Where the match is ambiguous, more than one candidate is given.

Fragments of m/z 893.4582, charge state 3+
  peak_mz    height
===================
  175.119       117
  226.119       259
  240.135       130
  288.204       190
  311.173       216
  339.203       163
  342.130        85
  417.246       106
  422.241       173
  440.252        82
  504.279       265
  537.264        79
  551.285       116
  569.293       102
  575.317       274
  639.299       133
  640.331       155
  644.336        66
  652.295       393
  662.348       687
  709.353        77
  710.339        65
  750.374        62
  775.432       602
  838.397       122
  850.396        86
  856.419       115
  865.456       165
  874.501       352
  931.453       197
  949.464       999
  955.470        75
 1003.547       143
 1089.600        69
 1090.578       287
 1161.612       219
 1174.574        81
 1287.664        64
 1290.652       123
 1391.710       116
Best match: PAAAPEDPTVPQLTEASQ(deam)VLSASEIR
Confidence: 99%
Other possibilities: none
Mods: deamidation on Q18
Molecular formula: C115H188N30O43
Calculated monoisotopic mass: 2677.3447 Da
Precursor error: +3.0 ppm
Annotated peaks: 949.464 -> b_10, 662.348 -> y_6, 775.432 -> y_7, 652.295 -> b_7, 874.501 -> y_8, 1090.578 -> y_10, 575.317 -> y_5, 504.279 -> y_4, 226.119 -> internal PQ, 1161.612 -> y_11, 311.173 -> b_4, 931.453 -> b_10-H2O, 288.204 -> y_2, 865.456 -> y_16 2+, 339.203 -> internal PQL, 640.331 -> internal PQLTEA, 1003.547 -> y_9, 639.299 -> internal PEDPTV, 240.135 -> b_3, 1290.652 -> y_12, 175.119 -> y_1, 1391.710 -> y_13, 417.246 -> y_3, 569.293 -> internal PQLTE, 850.396 -> b_9, 342.130 -> internal PED, 440.252 -> internal PQLT, 1174.574 -> b_12, 537.264 -> b_6, 644.336 -> y_6-H2O, 1287.664 -> b_13

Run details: Organism(s): Homo sapiens. Precursor fragmentation: HCD.